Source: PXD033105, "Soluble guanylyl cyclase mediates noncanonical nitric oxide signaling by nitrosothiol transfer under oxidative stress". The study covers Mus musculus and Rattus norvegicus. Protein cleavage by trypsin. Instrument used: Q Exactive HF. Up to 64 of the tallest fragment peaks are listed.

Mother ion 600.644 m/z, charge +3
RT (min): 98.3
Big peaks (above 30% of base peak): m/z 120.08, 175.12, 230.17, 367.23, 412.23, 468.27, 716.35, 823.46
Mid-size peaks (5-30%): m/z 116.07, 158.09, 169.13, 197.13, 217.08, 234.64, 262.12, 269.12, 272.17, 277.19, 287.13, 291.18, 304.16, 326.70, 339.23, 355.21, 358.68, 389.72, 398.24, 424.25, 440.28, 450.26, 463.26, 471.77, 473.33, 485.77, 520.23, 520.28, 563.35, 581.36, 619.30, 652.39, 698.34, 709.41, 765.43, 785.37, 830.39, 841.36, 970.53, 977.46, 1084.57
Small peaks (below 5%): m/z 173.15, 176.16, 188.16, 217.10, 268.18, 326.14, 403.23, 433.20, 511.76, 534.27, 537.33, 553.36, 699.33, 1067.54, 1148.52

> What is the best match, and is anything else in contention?
(tmt)-HTLAGNFNPVSEER [99%]

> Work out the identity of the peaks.
716.35 = y6, 120.08 = Imm-F, 230.17 = intact tag, 367.23 = b1, 468.27 = b2, 823.46 = b6, 412.23 = b6(2+), 175.12 = y1, 520.23 = y4, 830.39 = y7, 581.36 = b3, 304.16 = y2, 619.30 = y5, 652.39 = b4, 709.41 = b5, 169.13 = internal PV-28, 485.77 = b7(2+), 450.26 = b2-18, 291.18 = b3(2+), 326.70 = b4(2+), 158.09 = y1-17, 977.46 = y8, 358.68 = y6(2+), 217.08 = internal SE, 234.64 = b2(2+), 197.13 = internal PV, 1084.57 = b8, 440.28 = a2, 563.35 = b3-18, 339.23 = a1, 355.21 = b5(2+), 970.53 = b7, 262.12 = internal NF, 698.34 = y6-18, 287.13 = y2-17, 553.36 = a3, 1067.54 = b8-17, 699.33 = y6-17, 1148.52 = y10, 534.27 = b8-17(2+), 403.23 = b6-18(2+), 433.20 = y3

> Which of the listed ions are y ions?
y1, y2, y3, y4, y5, y6, y7, y8 and y10.